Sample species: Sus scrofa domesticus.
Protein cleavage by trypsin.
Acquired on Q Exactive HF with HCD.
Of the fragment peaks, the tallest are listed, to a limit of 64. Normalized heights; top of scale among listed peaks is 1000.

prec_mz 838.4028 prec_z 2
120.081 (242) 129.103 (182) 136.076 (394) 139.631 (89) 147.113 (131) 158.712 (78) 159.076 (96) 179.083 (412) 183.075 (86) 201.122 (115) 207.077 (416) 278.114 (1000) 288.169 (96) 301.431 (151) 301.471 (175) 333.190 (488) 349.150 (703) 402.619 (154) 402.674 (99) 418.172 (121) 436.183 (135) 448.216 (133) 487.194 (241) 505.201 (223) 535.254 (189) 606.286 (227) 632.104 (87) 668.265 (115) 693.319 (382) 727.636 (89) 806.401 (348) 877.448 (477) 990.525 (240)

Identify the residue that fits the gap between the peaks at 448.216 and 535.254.
For a gap of 87.038, the match is serine (S), with residue mass 87.032.

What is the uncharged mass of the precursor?
1674.791 Da [(m/z − 1.00728) × 2].

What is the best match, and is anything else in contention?
[+43.0058]-YAASSYLALSASDWK
Chance of being right: 90%

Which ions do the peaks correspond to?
[(129.103, "y1-H2O"), (136.076, "imm. Y"), (147.113, "y1"), (159.076, "internal AS"), (179.083, "a1"), (201.122, "internal LS"), (207.077, "b1"), (278.114, "b2"), (333.190, "y2"), (349.150, "b3"), (418.172, "b4-H2O"), (436.183, "b4"), (448.216, "y3"), (505.201, "b5-H2O"), (535.254, "y4"), (606.286, "y5"), (668.265, "b6-H2O"), (693.319, "y6"), (806.401, "y7"), (877.448, "y8"), (990.525, "y9")]

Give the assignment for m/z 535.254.
m/z 535.254 is identified as y4, representing the last 4 residues (SDWK), charge 1+.

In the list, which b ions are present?
b1, b2, b3 and b4.